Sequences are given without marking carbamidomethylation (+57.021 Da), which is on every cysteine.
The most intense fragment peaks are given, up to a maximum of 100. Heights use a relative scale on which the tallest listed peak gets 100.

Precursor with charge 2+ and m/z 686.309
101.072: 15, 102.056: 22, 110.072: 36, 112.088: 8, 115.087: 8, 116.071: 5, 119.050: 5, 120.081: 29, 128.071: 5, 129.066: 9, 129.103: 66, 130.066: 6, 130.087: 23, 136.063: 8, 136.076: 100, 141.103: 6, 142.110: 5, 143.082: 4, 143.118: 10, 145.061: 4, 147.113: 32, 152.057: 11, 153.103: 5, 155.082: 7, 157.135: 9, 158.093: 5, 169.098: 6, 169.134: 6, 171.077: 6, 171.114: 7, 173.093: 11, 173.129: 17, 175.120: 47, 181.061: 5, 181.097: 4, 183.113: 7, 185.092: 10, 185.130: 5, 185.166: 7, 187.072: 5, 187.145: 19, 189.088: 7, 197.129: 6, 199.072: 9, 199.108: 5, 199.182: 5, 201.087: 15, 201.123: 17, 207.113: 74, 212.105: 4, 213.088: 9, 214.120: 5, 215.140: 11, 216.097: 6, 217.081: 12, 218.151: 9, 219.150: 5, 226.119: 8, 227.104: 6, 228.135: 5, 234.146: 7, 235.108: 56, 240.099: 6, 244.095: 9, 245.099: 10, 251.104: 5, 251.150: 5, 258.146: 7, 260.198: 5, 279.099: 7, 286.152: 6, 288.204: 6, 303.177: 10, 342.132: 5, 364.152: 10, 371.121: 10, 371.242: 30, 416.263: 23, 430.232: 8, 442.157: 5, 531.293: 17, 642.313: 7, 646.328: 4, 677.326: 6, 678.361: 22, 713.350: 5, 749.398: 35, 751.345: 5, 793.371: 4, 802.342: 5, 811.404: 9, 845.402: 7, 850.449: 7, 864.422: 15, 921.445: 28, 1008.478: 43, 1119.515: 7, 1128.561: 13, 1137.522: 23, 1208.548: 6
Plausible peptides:
* YAESGDAFDIQR (0.90)
Elemental formula: C59H86N16O22; Matched intensity: 51%; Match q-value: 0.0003; Protein match: Thromboxane-A synthase (TBXAS1, P24557); Organism: Homo sapiens; Observed mass: 1370.603 Da; Residues whose order the peaks leave open: none
Identified fragments: imm(Y) 136.076, a2+ 207.113, b2+ 235.108, y1+ 175.120, y9+ 1008.478, y6+ 749.398, imm(F) 120.081, y8+ 921.445, y10+ 1137.522, y3+ 416.263, y5+ 678.361, imm(E) 102.056, y4+ 531.293, internal-AE 201.087, imm(Q) 101.072, y7+ 864.422, internal-ES 217.081, internal-AE-CO 173.093, y2+ 303.177, b3+ 364.152, internal-ES-H2O 199.072, internal-GDA 244.095, imm(R-NH3) 112.088, y10-H2O+ 1119.515, internal-ES-CO 189.088, y2-NH3+ 286.152, y11+ 1208.548, y1-NH3+ 158.093, internal-DA 187.072, internal-SG 145.061

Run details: Sample source (organism): Homo sapiens. Recorded for this sample: treatment: vehicle (DMSO); time: 7 h; method: label-free. The proteins were cleaved with trypsin. The peptide ions were fragmented by HCD.